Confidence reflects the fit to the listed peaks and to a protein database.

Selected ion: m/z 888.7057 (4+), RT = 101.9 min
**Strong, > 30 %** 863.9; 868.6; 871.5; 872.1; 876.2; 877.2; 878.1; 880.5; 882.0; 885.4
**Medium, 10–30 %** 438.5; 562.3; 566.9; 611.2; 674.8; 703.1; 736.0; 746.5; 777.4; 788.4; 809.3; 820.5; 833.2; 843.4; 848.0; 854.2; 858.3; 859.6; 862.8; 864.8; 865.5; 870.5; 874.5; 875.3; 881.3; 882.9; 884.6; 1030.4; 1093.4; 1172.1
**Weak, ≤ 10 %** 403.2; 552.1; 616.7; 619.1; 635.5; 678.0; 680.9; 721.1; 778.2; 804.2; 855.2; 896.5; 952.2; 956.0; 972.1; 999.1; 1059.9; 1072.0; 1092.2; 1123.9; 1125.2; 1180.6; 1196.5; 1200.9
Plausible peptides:
#1 GHEGSPLVVGNIMYVHTPFPNIVYALDLDQGAK [0.90]
Mods: none
Formula: C162H247N41O47S
Precursor mass error: +0.5 ppm
Share of listed intensity explained: 10%
Bonds covered: 6 of 32
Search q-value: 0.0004
Residues the ladder does not order: G1-V8, V9-T17, P18-I22, V23-A25, D27-D29, Q30-K33
Identified fragments: 403.2 is y4 | 746.5 is y7 | 859.6 is y8 | 777.4 is b8 | 896.5 is b17 2+ | 1180.6 is b22 2+ | 1093.4 is y10 or b30 3+ | 884.6 is p-H2O 4+

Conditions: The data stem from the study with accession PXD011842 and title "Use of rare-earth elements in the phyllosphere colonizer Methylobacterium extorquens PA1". The sample derives from Methylorubrum extorquens PA1. Experimental condition: strain: PA1; material: bacterial cells; setting: in planta (Arabidopsis thaliana phyllosphere). Cleaved with trypsin. Fragmentation: HCD; instrument: Orbitrap Fusion. Fragment masses are of low resolution, good to about 0.5 m/z.